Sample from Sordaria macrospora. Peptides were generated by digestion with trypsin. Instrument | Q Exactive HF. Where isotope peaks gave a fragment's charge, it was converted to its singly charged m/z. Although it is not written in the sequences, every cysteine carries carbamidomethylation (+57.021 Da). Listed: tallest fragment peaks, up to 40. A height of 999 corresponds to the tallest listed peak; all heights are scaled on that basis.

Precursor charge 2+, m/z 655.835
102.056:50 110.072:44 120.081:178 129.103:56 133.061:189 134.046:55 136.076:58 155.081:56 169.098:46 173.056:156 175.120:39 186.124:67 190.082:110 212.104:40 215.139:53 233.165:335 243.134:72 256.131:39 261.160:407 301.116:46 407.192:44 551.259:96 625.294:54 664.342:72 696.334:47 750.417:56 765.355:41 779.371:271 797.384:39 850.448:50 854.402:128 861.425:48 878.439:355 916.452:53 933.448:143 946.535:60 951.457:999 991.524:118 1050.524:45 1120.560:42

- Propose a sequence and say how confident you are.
  FLVPGTAAESYR
Match confidence: 0.90

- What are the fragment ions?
  102.056: Imm-E | 120.081: Imm-F | 136.076: Imm-Y | 155.081: PG internal | 175.120: y1 | 233.165: a2 | 256.131: PGT internal | 261.160: b2 | 625.294: y5 | 696.334: y6 | 779.371: y7-H2O | 797.384: y7 | 854.402: y8 | 933.448: y9-H2O | 951.457: y9 | 1050.524: y10

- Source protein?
  YhhN-like protein (SMACR_07275, A0A8S8ZPV8), residues 189 to 200.

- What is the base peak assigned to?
  m/z 951.457: y9, the last 9 residues (PGTAAESYR), charge 1+.

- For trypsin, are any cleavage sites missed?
  Zero.